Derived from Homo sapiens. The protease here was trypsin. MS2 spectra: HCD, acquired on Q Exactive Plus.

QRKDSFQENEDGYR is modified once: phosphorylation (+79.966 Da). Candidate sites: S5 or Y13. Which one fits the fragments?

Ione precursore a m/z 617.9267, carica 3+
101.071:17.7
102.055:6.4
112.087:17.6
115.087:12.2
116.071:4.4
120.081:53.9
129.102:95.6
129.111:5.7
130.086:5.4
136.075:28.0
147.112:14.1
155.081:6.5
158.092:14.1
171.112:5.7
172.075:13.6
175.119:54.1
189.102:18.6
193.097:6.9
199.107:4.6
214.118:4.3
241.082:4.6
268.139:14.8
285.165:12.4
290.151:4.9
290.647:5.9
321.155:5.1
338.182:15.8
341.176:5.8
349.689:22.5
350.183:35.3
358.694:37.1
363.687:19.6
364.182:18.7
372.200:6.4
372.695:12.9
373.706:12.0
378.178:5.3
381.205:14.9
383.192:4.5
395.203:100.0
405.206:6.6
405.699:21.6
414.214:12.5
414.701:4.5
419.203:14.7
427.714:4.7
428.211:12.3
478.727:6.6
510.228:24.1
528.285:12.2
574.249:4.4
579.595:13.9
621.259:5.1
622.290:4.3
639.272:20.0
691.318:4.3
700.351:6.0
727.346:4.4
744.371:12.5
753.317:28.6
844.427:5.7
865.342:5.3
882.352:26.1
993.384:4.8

Fits S5, not Y13: y3 at 395.203, y6 at 753.317 and y7 at 882.352. The site of modification is S5; the peptide is QRKDS(ph)FQENEDGYR.

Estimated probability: 0.99
Peaks accounted for:
ion	m/z
a1	101.07
immonium E	102.06
immonium R-NH3	112.09
immonium F	120.08
immonium Y	136.08
y1-NH3	158.09
y1	175.12
b2-NH3	268.14
b2	285.17
y2-NH3	321.16
y2	338.18
b6-H3PO4^2	372.70
y3-NH3	378.18
y3	395.20
y4	510.23
b4	528.29
y5-H2O	621.26
y5	639.27
b6-H3PO4	744.37
y6	753.32
y7-NH3	865.34
y7	882.35
y8-NH3	993.38